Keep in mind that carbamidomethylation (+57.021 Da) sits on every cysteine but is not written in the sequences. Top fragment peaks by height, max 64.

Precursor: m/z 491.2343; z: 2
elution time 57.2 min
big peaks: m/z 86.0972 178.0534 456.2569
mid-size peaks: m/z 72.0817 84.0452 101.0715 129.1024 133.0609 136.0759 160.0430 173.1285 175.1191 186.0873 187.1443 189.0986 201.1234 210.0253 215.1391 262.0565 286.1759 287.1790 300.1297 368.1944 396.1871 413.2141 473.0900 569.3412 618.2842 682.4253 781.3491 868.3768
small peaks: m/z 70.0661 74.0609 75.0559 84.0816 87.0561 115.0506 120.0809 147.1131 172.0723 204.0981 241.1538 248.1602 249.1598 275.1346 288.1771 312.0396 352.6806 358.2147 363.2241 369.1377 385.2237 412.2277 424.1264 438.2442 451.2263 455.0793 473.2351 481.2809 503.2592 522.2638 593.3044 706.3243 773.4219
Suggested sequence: ISYDEAQR - 0.99
Modifications: none
Molecular formula: C41H64N12O16
Monoisotopic mass: 980.4563 Da
Precursor error: -2.3 ppm
Intensity explained: 25%
Protein: Eisosome protein SEG1 (SEG1, Q04279)
Protein positions: 144-151
Taxon: Saccharomyces cerevisiae
Measured neutral mass: 980.454 Da
Order not shown by the fragments: E5-Q7
Matched peaks:
84.0452  imm E-H2O
86.0972  imm L/I
101.0715  imm Q
136.0759  imm Y
173.1285  a2
175.1191  y1
201.1234  b2
503.2592  y4
618.2842  y5
781.3491  y6
868.3768  y7

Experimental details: Sample from Saccharomyces cerevisiae. Sample conditions: treatment: anti-FLAG pull-down (bait Xrn1-FLAG); extract: SDS-PAGE in-gel tryptic digest. Protease used: trypsin. Precursors were fragmented using HCD; instrument: Q Exactive.